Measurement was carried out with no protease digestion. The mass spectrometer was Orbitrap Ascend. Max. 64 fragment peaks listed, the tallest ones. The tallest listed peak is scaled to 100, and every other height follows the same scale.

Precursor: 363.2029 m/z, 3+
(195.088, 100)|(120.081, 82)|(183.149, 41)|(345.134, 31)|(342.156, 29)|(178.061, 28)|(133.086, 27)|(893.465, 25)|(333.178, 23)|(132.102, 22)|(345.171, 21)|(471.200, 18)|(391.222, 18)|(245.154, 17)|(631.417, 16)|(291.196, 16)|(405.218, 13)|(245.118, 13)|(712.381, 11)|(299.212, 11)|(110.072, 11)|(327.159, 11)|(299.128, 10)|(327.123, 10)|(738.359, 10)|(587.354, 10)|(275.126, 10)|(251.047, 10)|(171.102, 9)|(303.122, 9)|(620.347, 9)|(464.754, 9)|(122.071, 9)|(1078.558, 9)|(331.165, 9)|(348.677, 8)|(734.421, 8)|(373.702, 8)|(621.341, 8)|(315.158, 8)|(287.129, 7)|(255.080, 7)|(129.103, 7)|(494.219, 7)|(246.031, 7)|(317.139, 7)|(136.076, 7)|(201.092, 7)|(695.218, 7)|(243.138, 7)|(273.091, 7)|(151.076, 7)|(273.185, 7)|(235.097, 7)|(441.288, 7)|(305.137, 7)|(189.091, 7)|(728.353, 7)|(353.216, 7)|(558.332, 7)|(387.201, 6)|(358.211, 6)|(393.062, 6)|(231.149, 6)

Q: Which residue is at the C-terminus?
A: Leucine or isoleucine, symbol L/I.

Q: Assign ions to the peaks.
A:
132.102	y(1) +L
195.088	b(2) +GH
342.156	b(3) +F
471.200	b(4) +E
348.677	b(6)²⁺ +KP
405.218	b(7)²⁺ +L
358.211	int PLF
110.072	imm(H)
120.081	imm(F)

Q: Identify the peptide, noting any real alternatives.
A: GHFEKPLFL (99%)

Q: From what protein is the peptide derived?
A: Patatin-like phospholipase domain-containing protein 6 (PNPLA6, Q8IY17), residues 197 to 205; number of other genes with the same peptide: 1.

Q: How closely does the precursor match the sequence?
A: Taking 363.2027 as the calculated m/z, the error equals +0.6 ppm.